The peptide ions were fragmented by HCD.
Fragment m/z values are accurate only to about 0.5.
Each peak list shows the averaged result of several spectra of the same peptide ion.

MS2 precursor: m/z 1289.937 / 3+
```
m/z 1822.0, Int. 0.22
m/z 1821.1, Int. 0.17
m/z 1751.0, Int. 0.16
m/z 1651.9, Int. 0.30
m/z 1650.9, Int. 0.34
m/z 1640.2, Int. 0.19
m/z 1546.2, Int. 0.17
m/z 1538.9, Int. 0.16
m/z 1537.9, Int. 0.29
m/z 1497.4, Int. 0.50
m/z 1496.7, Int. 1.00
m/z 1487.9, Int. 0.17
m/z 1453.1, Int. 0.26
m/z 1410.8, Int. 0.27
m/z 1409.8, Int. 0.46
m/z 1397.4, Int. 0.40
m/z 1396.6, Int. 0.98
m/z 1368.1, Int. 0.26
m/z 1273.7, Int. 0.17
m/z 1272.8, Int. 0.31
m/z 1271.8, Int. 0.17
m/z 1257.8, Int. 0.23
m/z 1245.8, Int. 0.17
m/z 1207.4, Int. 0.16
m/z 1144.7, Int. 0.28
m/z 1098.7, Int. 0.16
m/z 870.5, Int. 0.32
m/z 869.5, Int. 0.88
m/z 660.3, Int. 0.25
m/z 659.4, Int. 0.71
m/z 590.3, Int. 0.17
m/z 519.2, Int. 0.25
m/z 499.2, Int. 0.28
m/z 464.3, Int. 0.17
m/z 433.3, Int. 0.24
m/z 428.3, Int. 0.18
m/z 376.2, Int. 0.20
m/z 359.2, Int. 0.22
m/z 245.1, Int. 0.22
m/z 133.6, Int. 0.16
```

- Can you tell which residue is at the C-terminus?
  E, glutamate.

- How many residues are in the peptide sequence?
  It contains 34 residues.

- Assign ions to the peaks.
  y3+	433.3
y5+	659.4
y7+	869.5
y8++	499.2
y9+	1144.7
y10+	1272.8
y11+	1409.8
y12+	1537.9
y13+	1650.9
y15+	1821.1
y20++	1207.4
y21++	1257.8
y23++	1368.1
y24++	1396.6
y25++	1453.1
y26++	1496.7
y27++	1546.2
y29++	1640.2
b2+	245.1
b3+	359.2
b4+	519.2
b5+	590.3
y5+ iso1	660.3
y7+ iso1	870.5
y10+ iso1	1273.7
y11+ iso1	1410.8
y12+ iso1	1538.9
y13+ iso1	1651.9
y15+ iso1	1822.0

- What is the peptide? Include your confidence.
  #1 DENC[Carbamidomethyl]ASTVSIGGYTTAFC[Carbamidomethyl]IAVLQHQFQPLPEERE - 99%

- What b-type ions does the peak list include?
  b2, b3, b4 and b5.

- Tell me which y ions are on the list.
  y3, y5, y7, y8, y9, y10, y11, y12, y13, y15, y20, y21, y23, y24, y25, y26, y27 and y29.